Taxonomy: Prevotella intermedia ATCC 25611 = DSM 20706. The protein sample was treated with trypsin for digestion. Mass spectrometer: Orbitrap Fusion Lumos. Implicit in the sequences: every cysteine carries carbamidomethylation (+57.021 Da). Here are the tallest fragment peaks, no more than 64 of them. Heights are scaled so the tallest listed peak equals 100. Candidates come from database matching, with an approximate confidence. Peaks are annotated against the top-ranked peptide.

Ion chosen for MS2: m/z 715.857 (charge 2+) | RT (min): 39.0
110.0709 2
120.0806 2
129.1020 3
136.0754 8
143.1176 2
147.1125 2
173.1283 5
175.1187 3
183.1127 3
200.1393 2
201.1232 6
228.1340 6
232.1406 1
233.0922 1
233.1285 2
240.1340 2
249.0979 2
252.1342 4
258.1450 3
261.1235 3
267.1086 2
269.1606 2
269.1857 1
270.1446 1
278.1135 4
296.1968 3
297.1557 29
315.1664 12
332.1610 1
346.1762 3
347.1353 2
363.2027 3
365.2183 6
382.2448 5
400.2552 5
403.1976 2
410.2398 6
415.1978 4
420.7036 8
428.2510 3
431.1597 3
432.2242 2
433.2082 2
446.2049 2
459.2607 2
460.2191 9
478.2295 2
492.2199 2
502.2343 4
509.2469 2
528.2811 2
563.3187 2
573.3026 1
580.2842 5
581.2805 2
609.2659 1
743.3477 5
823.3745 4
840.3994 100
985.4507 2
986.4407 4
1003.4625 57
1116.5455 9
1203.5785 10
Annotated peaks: 175.1187 (y1); 232.1406 (y2); 509.2469 (y4); 580.2842 (y5); 743.3477 (y6); 840.3994 (y7); 420.7036 (y7²⁺); 1003.4625 (y8); 502.2343 (y8²⁺); 1116.5455 (y9); 1203.5785 (y10); 228.1340 (b3); 315.1664 (b4); 428.2510 (b5); 492.2199 (y4-NH3); 823.3745 (y7-NH3); 986.4407 (y8-NH3); 297.1557 (b4-H2O); 410.2398 (b5-H2O); 573.3026 (b6-H2O); 200.1393 (a3); 400.2552 (a5); 173.1283 (int IS-CO); 183.1127 (int IS-H2O); 201.1232 (int IS); 233.1285 (int YP-CO); 240.1340 (int GIS-H2O); 258.1450 (int GIS); 261.1235 (int YP); 278.1135 (int NY); 332.1610 (int PYA); 446.2049 (int PYAN); 609.2659 (int PYANY); 136.0754 (imm. Y)
ID: GGISIYPYANYGR (99%)
Chemical formula: C66H95N17O19
Explained intensity: 80%
Bond coverage: 9 of 12
Neutral mass: 1429.699 Da
Order taken from the database: G1-I3, N10-Y11